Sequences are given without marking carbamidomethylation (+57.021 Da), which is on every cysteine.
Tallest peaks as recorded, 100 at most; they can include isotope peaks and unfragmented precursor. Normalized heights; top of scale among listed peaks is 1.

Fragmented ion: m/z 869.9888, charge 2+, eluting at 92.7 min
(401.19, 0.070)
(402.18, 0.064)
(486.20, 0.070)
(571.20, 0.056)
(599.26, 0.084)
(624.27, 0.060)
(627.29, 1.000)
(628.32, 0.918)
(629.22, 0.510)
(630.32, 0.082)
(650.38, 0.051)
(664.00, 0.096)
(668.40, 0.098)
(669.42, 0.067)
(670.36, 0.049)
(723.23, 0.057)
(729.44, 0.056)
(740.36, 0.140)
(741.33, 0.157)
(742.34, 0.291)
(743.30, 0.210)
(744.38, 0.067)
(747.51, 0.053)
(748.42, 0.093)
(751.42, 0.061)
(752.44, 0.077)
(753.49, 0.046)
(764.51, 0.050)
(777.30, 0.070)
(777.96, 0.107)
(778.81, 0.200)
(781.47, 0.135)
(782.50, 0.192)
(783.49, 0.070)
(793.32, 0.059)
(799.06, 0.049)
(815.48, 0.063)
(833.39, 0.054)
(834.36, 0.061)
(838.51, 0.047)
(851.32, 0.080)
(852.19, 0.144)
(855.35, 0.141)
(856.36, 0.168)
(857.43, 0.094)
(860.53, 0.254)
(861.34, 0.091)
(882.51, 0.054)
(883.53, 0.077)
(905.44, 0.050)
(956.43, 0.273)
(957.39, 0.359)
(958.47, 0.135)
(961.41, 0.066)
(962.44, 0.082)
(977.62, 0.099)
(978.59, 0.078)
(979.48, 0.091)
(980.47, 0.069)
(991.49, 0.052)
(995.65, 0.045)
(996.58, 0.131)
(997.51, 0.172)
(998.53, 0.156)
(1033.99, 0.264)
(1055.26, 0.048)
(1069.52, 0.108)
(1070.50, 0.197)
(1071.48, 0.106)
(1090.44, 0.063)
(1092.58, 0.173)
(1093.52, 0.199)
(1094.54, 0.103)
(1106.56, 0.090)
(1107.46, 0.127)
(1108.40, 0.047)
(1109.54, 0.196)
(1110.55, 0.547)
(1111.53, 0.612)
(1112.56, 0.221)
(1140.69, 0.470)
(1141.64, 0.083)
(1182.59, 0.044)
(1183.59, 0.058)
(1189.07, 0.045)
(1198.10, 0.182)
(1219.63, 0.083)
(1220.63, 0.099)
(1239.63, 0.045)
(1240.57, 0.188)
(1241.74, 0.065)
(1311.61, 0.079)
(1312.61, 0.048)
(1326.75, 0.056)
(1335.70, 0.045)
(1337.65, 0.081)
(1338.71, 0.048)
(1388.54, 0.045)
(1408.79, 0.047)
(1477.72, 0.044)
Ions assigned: 743.30 = y7; 856.36 = y8 +L; 1112.56 = y10 +KK; 1183.59 = y11 +A; 627.29 = b6; 883.53 = b8 +KK; 996.58 = b9 +L; 1110.55 = b10 +N; 979.48 = b9-NH3; 1092.58 = b10-H2O; 1093.52 = b10-NH3; 1477.72 = b14-H2O; 599.26 = a6; 744.38 = y7 13C; 857.43 = y8 13C; 980.47 = b9-NH3 13C
Peptide matches:
* EILAEAKKLNDAQAPK (90%)
Chemical formula: C76H131N21O25
Mass error: +0.3 ppm
Intensity explained: 24%
Bonds covered: 5 of 15
Protein: Immunoglobulin G-binding protein A (spa, P38507)
Measured neutral mass: 1737.963 Da
Residues whose order the peaks leave open: E1-E5, D11-K16

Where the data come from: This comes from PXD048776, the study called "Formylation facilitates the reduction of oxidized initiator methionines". Taxon: Escherichia coli. Experimental condition: method: C18 nanoLC, Orbitrap Fusion Lumos, positive mode, DDA CID. The enzyme used for digestion was trypsin. Ion dissociation was performed by CID. Expect fragment mass errors of up to 0.5 m/z.